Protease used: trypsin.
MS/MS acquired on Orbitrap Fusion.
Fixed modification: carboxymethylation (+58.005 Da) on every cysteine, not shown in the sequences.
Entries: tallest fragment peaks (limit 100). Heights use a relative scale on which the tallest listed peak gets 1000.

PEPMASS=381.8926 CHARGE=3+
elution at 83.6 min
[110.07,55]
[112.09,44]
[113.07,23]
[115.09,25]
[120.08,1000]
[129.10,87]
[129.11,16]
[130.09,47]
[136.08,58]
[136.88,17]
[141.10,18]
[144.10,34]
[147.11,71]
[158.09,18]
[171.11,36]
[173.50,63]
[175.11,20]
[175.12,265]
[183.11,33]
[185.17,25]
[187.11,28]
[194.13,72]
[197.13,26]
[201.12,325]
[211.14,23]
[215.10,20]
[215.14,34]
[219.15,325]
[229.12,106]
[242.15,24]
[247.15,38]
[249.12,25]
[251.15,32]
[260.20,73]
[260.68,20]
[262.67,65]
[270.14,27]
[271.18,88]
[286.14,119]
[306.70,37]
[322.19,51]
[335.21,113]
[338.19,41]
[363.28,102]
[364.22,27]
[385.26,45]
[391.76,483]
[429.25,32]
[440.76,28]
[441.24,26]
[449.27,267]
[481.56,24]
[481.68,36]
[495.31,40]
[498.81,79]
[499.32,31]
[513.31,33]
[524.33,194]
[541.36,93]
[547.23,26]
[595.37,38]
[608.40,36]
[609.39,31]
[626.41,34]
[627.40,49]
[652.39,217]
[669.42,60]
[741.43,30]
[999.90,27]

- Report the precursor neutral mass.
  1142.656 Da; that is (m/z − 1.00728) times 3.

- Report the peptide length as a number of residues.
  The peptide has 10 residues.

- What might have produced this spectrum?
  FVDLGAPLRR (high, 99%)

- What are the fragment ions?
  175.12 y1
541.36 y4
271.18 y4 2+
306.70 y5 2+
669.42 y6
335.21 y6 2+
391.76 y7 2+
449.27 y8 2+
498.81 y9 2+
247.15 b2
158.09 y1-NH3
524.33 y4-NH3
262.67 y4-NH3 2+
595.37 y5-NH3
652.39 y6-NH3
440.76 y8-NH3 2+
219.15 a2
171.11 internal LG
187.11 internal VD-CO
201.12 internal DL-CO
211.14 internal PL
215.10 internal VD
229.12 internal DL
242.15 internal LGA
286.14 internal DLG
112.09 imm R-NH3
120.08 imm F

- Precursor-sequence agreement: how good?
  Calculated m/z: 381.8926; error: 0.0 ppm.